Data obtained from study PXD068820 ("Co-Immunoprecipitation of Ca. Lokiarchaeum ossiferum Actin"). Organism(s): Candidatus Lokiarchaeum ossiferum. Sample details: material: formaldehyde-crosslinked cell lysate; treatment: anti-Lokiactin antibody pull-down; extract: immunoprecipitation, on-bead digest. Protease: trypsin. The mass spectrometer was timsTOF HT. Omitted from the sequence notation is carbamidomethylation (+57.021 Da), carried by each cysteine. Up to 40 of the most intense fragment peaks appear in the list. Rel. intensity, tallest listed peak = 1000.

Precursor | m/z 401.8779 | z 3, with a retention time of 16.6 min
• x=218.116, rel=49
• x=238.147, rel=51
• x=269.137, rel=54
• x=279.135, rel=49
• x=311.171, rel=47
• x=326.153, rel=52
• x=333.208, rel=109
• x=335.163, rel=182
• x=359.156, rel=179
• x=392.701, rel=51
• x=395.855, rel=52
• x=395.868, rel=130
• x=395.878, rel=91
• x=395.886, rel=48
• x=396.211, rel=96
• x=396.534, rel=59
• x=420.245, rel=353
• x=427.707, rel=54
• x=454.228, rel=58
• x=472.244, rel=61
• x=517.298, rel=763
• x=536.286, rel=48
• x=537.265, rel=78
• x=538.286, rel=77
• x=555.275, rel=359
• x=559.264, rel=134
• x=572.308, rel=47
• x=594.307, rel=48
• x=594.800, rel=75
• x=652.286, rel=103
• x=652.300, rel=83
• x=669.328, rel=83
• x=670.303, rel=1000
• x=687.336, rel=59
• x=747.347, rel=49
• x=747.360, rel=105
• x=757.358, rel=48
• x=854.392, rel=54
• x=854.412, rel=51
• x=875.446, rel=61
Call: QSLKDDPSVSK (near certain, 99%)
Formula: C50H86N14O20; Monoisotopic mass: 1202.6143 Da; Protein match: Immunoglobulin G-binding protein A (spa, P38507); Termini: one end was not made by the enzyme
Ions assigned: 311.171 = b3-H2O | 333.208 = y3 | 335.163 = b6-H2O 2+ | 359.156 = int. KDD | 392.701 = b7 2+ | 395.878 = parent-H2O 3+ | 396.211 = parent-H2O 3+ iso1 | 420.245 = y4 | 517.298 = y5 | 538.286 = y10 2+ | 555.275 = b5-NH3 | 572.308 = b5 | 669.328 = b6-H2O | 670.303 = b6-NH3 | 687.336 = b6 | 747.347 = y7 | 854.392 = b8-NH3 | 875.446 = y8